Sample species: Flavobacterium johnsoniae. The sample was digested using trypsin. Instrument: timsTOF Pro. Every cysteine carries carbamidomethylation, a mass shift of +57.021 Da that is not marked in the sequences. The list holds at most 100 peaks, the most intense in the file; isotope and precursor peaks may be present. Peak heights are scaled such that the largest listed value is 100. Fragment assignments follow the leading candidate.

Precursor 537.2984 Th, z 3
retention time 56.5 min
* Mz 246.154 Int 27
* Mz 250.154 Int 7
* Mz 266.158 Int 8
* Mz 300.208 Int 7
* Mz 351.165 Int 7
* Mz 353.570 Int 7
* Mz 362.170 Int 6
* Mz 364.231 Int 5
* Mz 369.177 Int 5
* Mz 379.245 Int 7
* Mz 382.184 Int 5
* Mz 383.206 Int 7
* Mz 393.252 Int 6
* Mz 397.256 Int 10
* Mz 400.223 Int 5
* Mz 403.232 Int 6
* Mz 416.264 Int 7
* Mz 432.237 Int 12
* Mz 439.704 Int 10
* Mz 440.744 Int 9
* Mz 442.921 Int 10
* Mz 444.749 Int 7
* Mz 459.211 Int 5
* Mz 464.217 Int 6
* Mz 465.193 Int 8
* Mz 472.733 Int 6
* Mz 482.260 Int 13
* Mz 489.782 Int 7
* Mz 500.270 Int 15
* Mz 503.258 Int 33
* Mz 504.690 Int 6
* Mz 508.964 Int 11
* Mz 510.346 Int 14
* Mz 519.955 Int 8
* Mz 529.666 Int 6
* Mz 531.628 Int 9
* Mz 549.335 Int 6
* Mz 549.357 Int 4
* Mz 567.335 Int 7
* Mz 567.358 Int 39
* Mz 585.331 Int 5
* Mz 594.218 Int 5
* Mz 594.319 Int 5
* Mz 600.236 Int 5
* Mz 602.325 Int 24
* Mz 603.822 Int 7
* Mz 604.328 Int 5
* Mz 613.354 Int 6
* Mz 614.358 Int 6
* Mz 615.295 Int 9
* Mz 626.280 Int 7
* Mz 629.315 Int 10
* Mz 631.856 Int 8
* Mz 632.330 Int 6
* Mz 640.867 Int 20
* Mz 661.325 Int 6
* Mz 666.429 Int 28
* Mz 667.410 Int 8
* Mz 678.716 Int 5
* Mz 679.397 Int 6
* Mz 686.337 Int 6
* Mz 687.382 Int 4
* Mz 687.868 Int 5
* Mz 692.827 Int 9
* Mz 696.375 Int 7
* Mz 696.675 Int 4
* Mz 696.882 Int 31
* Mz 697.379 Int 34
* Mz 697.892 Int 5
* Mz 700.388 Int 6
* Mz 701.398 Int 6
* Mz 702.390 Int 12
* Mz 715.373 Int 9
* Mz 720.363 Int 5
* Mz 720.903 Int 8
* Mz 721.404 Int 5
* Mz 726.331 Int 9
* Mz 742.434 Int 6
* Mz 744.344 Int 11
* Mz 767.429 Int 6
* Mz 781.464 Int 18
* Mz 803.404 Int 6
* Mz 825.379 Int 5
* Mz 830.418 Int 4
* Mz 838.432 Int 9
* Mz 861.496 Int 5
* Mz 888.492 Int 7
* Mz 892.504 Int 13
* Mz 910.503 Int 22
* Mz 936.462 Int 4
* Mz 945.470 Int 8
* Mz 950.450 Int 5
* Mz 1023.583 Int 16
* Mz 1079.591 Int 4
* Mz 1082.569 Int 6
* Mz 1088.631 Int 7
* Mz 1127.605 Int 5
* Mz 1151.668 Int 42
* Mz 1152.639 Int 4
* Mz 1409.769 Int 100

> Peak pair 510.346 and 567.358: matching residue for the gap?
A residue mass of 57.021, that of glycine (G), matches the observed gap of 57.012.

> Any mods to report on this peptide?
The answer is no.

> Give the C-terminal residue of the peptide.
Lysine, written K.

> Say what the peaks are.
y3-H2O: 379.245
y3: 397.256
b4: 459.211
b8-NH3++: 464.217
b8++: 472.733
internal-IEEK: 500.270
y4: 510.346
p-NH3+++: 531.628
y10-H2O++: 567.335
y5: 567.358
y11-H2O++: 631.856
y11++: 640.867
y6: 666.429
y12-H2O++: 696.375
y12-NH3++: 696.882
y12-NH3++ 13C: 697.379
b6: 700.388
y7: 781.464
y8-H2O: 892.504
y8: 910.503
y9: 1023.583
y10: 1151.668
y12: 1409.769

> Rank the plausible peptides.
* SIEEKIEDVGLLHK (confidence 99%)
Likely also present: KGKPFYWVVAADAR/3 at m/z 536.63, with y5 503.258, y6 602.325, y7 701.398, b6 721.404